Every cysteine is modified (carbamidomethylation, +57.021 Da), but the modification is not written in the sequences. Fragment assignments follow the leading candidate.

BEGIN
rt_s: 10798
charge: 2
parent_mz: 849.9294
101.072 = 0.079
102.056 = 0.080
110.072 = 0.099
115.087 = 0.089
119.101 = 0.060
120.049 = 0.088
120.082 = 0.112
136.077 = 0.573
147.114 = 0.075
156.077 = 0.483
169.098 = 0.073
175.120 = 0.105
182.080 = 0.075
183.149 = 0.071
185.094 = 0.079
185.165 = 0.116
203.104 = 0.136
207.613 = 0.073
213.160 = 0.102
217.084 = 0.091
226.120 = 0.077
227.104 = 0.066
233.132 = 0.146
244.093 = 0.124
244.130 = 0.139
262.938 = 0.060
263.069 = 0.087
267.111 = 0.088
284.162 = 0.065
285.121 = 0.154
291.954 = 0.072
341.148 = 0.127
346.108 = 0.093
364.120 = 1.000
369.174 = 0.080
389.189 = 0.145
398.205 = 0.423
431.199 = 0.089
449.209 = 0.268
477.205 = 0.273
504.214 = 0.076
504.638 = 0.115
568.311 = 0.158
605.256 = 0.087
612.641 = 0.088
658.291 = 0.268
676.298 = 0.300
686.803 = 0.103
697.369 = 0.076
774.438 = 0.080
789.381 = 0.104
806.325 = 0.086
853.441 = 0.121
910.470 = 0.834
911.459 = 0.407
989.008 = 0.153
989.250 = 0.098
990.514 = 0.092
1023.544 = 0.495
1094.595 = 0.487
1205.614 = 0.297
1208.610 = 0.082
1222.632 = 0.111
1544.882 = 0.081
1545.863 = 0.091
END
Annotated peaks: y1 +H = 156.08, y2 +E = 285.12, y3 +L = 398.21, y5 +GI = 568.31, y8 +GVE = 853.44, y9 +G = 910.47, y10 +L = 1023.54, y11 +A = 1094.60, y12 +Q = 1222.63, b2 +TD = 217.08, b3 +M(ox) = 364.12, b4 +I = 477.21, b5 +Q = 605.26, b6 +A = 676.30, b7 +L = 789.38, y2-H2O = 267.11, y12-NH3 = 1205.61, b3-H2O = 346.11, b6-H2O = 658.29, a4 = 449.21, internal DM(ox) = 263.07, internal M(ox)IQ = 389.19, internal DM(ox)IQ = 504.21, imm Q = 101.07, imm E = 102.06, imm H = 110.07
Candidate sequences:
* TDM(ox)IQALGGVEGILEH: confident, 99%
Modifications: oxidation on M3
Theoretical neutral mass: 1697.8294 Da
Intensity explained: 60%
From protein: Pre-mRNA-processing-splicing factor 8 (PRPF8, Q6P2Q9)
Protein's organism: Homo sapiens
Precursor neutral mass: 1697.844 Da
Order taken from the database: T1-D2, G9-E11, G12-I13

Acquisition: Species of origin: Homo sapiens. The sample: method: Q Exactive, LC-MS/MS. Fragmentation used: HCD.